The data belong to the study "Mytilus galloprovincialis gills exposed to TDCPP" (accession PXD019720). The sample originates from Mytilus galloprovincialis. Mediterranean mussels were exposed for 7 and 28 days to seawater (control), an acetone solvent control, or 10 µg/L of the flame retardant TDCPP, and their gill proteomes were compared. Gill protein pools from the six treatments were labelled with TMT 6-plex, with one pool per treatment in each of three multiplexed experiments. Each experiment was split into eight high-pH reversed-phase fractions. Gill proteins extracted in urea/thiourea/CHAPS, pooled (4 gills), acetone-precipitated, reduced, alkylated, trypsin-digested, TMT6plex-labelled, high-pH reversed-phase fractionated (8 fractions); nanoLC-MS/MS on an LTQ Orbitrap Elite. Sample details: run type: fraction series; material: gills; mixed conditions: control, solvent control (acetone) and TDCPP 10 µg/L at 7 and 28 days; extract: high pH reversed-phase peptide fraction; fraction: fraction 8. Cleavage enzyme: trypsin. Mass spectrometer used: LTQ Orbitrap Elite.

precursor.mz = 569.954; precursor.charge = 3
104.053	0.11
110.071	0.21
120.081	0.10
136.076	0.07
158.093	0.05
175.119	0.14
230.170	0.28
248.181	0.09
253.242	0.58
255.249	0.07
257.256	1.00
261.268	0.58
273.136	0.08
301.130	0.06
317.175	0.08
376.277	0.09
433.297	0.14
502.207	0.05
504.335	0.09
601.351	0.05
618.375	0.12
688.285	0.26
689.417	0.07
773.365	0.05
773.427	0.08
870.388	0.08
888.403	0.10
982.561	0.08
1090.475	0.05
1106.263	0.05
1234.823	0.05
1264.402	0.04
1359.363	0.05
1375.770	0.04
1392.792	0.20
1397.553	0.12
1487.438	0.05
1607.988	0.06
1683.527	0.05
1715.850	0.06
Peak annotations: 376.277 -> y1 | 433.297 -> y2 | 504.335 -> y3 | 618.375 -> y4 | 689.417 -> y5 | 301.130 -> b2 | 502.207 -> b5 | 688.285 -> b6 | 888.403 -> b8 | 1090.475 -> b10 | 601.351 -> y4-NH3 | 870.388 -> b8-H2O | 273.136 -> a2 | 104.053 -> Imm-M | 110.071 -> Imm-H | 136.076 -> Imm-Y | 230.170 -> whole tag
Best match: HYGSGWLSMANAGK[TMT6plex] 0.99
Modified residues: a TMT 6/10/11-plex tag on K14
Share of listed intensity explained: 34%
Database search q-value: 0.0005
Protein match: Peptidyl-prolyl cis-trans isomerase (MGAL_10B022338, A0A8B6C6Z2)
Position in protein: 120-133
Order not fixed by the main ion series: H1-Y2, G3-G5, L7-S8